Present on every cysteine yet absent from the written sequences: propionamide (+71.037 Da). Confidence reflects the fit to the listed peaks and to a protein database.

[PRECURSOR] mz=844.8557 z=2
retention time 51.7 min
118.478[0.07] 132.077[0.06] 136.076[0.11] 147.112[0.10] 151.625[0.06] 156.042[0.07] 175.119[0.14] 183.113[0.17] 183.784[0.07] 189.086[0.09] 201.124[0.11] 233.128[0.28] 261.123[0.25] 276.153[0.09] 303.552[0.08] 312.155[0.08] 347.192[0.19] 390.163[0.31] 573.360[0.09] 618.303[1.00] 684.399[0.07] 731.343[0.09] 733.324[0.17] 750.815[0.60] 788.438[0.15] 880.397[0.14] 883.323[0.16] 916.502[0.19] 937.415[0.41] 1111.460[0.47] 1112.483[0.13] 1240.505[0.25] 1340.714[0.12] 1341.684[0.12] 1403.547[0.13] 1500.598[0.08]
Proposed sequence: TSPYECGFDPMGSAR
Estimated confidence: almost certain
Calculated mass: 1687.6970 Da | Mass error: -0.1 ppm | Explained intensity: 66% | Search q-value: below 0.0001 | Measured neutral mass: 1687.697 Da | Residues whose order the peaks leave open: T1-S2, P10-A14
Assignments:
m/z 136.076: Imm-Y
m/z 175.119: y1
m/z 189.086: b2
m/z 233.128: internal PY-CO
m/z 261.123: internal PY
m/z 390.163: internal PYE
m/z 618.303: y6
m/z 733.324: y7
m/z 750.815: y13(2+)
m/z 880.397: y8
m/z 937.415: y9
m/z 1111.460: y10
m/z 1240.505: y11
m/z 1403.547: y12
m/z 1500.598: y13

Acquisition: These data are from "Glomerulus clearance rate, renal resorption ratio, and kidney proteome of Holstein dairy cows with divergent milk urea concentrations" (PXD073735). The biological material was derived from Bos taurus. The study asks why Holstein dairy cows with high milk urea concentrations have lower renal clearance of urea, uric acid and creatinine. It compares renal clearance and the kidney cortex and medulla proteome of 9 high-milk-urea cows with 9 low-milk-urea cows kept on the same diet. Sample details: strain: German Holstein; material: kidney cortex and medulla; medium: total mixed ration, 15% crude protein. Proteins were subjected to digestion with trypsin. The mass spectrometer used for acquisition was Q Exactive HF.